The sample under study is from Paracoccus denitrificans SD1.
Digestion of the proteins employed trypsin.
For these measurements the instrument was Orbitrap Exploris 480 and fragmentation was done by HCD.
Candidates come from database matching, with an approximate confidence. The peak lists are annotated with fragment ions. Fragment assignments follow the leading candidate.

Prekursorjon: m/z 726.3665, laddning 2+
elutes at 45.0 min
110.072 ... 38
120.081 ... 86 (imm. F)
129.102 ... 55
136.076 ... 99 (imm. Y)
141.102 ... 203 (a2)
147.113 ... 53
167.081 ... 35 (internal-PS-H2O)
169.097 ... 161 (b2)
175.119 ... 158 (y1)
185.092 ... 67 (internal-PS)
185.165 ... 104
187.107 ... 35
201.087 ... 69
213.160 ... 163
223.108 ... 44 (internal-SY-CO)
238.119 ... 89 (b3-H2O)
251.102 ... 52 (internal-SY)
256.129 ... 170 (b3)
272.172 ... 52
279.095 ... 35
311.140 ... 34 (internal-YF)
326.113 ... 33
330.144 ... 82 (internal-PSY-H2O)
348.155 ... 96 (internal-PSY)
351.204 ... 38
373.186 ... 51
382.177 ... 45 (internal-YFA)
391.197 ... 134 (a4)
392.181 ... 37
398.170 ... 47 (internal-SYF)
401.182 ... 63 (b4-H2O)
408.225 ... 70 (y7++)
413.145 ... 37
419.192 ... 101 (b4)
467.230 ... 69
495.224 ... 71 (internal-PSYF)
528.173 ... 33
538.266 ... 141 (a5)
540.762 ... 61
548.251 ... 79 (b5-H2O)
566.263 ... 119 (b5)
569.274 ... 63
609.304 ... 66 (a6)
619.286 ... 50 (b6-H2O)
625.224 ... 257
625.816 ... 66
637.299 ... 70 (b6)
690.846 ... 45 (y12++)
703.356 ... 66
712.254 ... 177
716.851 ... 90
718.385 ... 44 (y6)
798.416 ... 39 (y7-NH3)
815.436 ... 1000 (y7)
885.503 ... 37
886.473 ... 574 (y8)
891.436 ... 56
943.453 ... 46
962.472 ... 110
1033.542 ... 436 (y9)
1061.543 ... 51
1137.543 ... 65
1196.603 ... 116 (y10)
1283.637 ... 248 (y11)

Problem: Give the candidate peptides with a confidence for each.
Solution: APSYFAPTSNLQR, fairly high; APSYFAPTSNIQR, very low

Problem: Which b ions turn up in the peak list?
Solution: b2, b3, b4, b5 and b6.

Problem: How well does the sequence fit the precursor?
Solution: The deviation from the calculated m/z of 726.3675 is -1.4 ppm.

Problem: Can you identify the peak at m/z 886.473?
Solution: That peak, m/z 886.473, is y8: the last 8 residues (APTSNLQR), charge 1+.

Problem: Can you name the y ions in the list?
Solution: y1, y6, y7, y8, y9, y10, y11 and y12.